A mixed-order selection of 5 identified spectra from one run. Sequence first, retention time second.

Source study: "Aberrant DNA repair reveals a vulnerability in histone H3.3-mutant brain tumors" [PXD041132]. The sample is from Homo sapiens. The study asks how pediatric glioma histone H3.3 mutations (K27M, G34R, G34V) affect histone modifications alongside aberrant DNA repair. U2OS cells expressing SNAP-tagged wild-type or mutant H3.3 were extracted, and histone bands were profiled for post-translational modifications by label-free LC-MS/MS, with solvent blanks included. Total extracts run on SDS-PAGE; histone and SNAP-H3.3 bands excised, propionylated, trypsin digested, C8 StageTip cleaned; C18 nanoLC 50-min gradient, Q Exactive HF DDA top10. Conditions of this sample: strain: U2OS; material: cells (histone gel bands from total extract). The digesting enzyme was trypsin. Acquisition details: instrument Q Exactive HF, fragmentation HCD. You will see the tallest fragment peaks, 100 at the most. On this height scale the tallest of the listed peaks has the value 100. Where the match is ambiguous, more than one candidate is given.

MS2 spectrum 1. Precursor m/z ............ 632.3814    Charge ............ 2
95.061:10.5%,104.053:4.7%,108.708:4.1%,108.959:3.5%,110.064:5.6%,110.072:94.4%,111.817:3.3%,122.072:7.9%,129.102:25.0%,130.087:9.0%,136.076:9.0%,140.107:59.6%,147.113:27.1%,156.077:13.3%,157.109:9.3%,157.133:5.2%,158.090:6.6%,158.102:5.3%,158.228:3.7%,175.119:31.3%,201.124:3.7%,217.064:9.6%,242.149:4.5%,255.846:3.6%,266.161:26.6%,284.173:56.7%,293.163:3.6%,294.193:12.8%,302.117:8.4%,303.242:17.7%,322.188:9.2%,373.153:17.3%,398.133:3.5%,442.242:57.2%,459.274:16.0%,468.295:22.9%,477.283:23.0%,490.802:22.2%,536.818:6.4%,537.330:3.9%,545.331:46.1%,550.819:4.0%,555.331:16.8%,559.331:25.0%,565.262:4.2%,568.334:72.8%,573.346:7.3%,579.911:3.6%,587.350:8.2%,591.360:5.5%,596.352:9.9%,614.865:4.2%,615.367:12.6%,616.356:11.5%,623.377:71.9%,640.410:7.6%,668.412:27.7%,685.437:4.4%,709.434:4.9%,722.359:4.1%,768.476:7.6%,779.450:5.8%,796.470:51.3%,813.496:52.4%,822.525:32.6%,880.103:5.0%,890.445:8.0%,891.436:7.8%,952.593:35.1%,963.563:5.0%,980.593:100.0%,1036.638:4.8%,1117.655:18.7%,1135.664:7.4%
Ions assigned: immonium H (110.072); y1-H2O (129.102); y1-NH3 (130.087); y1 (147.113); IQ internal (242.149); y2-H2O (266.161); y2 (284.173); K[+56.0262]H-CO internal (294.193); K[+56.0262]H internal (322.188); b4 (442.242); y3 (468.295); b8(2+) (490.802); y9-H2O(2+) (545.331); b9-NH3(2+) (550.819); b5 (555.331); b9(2+) (559.331); y4 (596.352); parent-H2O(2+) (623.377); b6 (668.412); y5 (709.434); a7 (768.476); b7-NH3 (779.450); b7 (796.470); y6 (822.525); a8 (952.593); b8-NH3 (963.563); b8 (980.593); b9 (1117.655)
Call: RAVDLIQK[+56.0262]HK
Confidence: fairly confident
Retention time: 40.4 min

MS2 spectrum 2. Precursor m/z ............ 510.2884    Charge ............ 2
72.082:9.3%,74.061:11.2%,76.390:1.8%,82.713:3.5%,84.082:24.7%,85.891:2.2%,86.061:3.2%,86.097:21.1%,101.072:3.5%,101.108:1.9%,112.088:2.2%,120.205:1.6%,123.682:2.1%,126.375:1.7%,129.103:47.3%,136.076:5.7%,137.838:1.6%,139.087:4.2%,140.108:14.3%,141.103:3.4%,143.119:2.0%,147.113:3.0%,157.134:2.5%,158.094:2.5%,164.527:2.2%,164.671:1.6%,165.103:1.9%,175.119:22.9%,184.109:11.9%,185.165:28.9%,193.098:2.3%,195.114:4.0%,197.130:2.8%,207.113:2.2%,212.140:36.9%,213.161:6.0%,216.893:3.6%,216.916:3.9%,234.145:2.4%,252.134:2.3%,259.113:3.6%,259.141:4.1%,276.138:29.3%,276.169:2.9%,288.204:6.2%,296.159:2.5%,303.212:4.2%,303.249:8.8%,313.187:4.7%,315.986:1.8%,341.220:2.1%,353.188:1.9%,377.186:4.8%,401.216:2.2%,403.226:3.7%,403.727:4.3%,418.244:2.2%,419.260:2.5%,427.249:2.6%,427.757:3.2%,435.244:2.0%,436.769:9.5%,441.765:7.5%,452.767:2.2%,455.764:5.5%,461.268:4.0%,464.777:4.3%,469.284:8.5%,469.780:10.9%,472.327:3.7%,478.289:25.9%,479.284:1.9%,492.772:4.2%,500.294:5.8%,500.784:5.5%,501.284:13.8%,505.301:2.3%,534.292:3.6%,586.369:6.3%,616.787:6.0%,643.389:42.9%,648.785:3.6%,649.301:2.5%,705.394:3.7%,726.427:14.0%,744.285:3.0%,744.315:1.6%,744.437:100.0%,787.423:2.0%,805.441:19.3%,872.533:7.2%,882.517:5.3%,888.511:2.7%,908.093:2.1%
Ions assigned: immonium T (74.061); immonium K-NH3 (84.082); immonium L/I (86.097); immonium K (101.108); immonium R-NH3 (112.088); y1-NH3 (158.094); y1 (175.119); b2-CH4SO (212.140); b2-NH3 (259.113); b2 (276.138); y2 (288.204); b3-CH4SO (313.187); b3 (377.186); KTGN internal (401.216); y7(2+) (436.769); y3 (472.327); parent-CH4SO(2+) (478.289); parent-H2O(2+) (501.284); y4 (586.369); y5 (643.389); y6-H2O (726.427); y6 (744.437); y7 (872.533)
Call: M[+15.9949]KTGNK[+56.0262]IR
Confidence: fairly confident
Retention time: 28.5 min

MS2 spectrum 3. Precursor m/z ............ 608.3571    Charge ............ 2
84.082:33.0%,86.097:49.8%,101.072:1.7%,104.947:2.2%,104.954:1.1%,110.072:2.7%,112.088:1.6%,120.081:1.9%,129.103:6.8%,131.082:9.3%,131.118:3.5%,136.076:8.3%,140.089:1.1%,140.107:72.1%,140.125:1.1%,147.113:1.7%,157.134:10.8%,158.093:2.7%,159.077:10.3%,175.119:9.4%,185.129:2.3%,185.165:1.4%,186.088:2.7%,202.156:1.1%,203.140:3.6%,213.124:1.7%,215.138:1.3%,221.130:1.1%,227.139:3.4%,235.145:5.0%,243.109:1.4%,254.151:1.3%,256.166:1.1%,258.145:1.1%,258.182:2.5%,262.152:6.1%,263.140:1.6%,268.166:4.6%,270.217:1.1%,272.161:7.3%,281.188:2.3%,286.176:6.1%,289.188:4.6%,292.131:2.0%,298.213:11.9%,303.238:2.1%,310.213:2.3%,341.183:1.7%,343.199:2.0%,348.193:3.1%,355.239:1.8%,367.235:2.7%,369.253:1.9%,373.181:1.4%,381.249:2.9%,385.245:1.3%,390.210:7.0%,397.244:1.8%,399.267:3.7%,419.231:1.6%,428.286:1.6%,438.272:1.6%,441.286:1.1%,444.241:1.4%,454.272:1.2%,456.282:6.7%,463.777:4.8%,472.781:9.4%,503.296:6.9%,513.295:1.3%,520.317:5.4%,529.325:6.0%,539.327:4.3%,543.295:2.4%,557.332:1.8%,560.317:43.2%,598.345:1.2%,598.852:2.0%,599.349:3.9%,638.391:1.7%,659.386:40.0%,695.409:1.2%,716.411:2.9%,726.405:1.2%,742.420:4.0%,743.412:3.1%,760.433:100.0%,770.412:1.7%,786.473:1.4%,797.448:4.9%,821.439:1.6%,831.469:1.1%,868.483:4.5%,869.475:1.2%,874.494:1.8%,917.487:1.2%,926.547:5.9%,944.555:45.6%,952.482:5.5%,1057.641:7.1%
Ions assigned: immonium L/I (86.097); immonium Q (101.072); immonium R-NH3 (112.088); a2 (131.082); AI-CO internal (157.134); y1-NH3 (158.093); b2 (159.077); y1 (175.119); AI internal (185.129); b3-H2O (254.151); TVG internal (258.145); K[+56.0262]T-CO internal (258.182); y2 (262.152); K[+56.0262]T-H2O internal (268.166); IK[+56.0262]-CO internal (270.217); b3 (272.161); K[+56.0262]T internal (286.176); IK[+56.0262] internal (298.213); K[+56.0262]TV-H2O internal (367.235); AIK[+56.0262] internal (369.253); y3-NH3 (373.181); K[+56.0262]TV internal (385.245); y3 (390.210); a4 (428.286); b4-H2O (438.272); b4 (456.282); y8-H2O(2+) (463.777); y8(2+) (472.781); y4 (503.296); y9-H2O(2+) (520.317); y9(2+) (529.325); y5-NH3 (543.295); b5 (557.332); y5 (560.317); parent-H2O(2+) (599.349); b6-H2O (638.391); y6 (659.386); b7-H2O (695.409); y7-H2O (742.420); y7-NH3 (743.412); y7 (760.433); y8-H2O (926.547); y8 (944.555); y9 (1057.641)
Call: SAIK[+56.0262]TVGLQSR
Confidence: fairly confident
Retention time: 45.0 min

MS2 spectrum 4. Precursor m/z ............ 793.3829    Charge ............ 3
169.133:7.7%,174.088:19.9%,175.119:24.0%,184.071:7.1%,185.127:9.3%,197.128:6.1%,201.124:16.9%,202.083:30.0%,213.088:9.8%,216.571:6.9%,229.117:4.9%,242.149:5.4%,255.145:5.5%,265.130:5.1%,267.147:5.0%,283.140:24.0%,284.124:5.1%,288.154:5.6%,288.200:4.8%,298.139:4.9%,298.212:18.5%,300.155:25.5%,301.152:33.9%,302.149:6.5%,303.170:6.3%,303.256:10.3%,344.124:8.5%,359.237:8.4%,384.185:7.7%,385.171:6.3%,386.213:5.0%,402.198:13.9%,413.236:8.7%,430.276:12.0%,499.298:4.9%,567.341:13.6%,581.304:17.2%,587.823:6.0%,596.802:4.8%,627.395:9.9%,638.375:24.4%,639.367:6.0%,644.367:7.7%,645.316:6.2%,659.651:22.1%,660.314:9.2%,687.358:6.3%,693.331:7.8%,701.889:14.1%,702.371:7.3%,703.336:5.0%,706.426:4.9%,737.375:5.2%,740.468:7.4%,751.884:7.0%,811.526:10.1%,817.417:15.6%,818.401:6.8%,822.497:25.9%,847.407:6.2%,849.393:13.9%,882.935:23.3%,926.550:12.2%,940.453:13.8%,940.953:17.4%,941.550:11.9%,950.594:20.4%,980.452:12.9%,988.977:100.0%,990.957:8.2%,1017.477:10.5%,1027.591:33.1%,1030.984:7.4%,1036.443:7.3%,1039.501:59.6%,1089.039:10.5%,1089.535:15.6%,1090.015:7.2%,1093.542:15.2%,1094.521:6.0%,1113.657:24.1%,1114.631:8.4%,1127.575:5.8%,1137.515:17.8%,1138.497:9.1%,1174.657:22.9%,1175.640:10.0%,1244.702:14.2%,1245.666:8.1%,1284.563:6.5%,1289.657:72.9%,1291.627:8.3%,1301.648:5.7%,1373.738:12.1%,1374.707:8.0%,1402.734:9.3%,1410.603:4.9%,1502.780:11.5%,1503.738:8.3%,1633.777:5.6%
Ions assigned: a2 (174.088); y1 (175.119); b2-H2O (184.071); AI internal (185.127); VT internal (201.124); b2 (202.083); PD internal (213.088); b3-H2O (283.140); b3-NH3 (284.124); SVT internal (288.154); y2 (288.200); b3 (301.152); y3 (359.237); b4-H2O (384.185); b4-NH3 (385.171); b4 (402.198); y4 (430.276); y5 (567.341); y6 (638.375); y17(3+) (693.331); y13(2+) (817.417); y7 (822.497); y14(2+) (882.935); y15(2+) (940.453); y15(2+) 13C (940.953); y8 (950.594); y16-NH3(2+) (980.452); y16(2+) (988.977); y17-NH3(2+) (1030.984); y17(2+) (1039.501); y18(2+) (1089.039); y18(2+) 13C (1089.535); y9 (1113.657); y10 (1244.702); y11 (1373.738); y12 (1502.780)
Call: NSVTPDMMEEMYKK[+56.0262]AHAAIR
Confidence: fairly confident
Retention time: 60.5 min

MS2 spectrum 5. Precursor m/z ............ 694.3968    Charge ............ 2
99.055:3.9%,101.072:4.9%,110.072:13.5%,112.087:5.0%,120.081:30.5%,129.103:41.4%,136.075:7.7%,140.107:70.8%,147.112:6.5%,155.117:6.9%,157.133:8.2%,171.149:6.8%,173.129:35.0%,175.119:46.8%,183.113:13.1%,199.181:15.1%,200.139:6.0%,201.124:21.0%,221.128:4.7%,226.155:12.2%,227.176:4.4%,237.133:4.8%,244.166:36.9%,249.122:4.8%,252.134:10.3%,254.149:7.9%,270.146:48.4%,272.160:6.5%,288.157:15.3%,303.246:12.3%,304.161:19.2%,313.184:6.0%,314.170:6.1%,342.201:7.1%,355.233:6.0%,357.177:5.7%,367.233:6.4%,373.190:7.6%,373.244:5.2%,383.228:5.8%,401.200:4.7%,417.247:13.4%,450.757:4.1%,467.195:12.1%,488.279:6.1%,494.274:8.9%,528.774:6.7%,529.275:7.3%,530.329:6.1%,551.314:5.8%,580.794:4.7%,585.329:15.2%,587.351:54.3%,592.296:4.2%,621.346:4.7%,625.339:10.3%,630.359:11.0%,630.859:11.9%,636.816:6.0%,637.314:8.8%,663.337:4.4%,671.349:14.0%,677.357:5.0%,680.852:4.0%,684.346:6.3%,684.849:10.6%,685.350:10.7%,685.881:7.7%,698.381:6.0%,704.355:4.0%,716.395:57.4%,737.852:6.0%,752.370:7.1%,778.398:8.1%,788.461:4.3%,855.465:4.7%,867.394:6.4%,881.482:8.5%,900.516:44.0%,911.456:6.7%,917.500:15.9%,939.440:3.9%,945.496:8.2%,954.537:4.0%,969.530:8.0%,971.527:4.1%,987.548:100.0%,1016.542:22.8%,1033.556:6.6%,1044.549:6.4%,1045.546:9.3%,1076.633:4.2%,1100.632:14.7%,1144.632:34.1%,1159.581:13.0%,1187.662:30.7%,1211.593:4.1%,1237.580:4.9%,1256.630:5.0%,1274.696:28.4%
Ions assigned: immonium R-NH3 (112.087); a2 (173.129); y1 (175.119); b2-H2O (183.113); LI-CO internal (199.181); b2 (201.124); LI internal (227.176); SK[+56.0262]-CO internal (244.166); SK[+56.0262]-H2O internal (254.149); b3-H2O (270.146); SK[+56.0262] internal (272.160); b3 (288.157); y2 (304.161); K[+56.0262]E internal (314.170); b4-H2O (383.228); SK[+56.0262]E internal (401.200); y3 (417.247); y7(2+) (450.757); y8(2+) (494.274); y4 (530.329); y10-H2O(2+) (585.329); y5 (587.351); parent-NH3(2+) (685.881); y6-H2O (698.381); y6 (716.395); y7 (900.516); y8-H2O (969.530); y8 (987.548); y9 (1100.632); y10 (1187.662); y11 (1274.696)
Call: ISSLSK[+56.0262]EGLIER
Confidence: fairly confident
Retention time: 53.0 min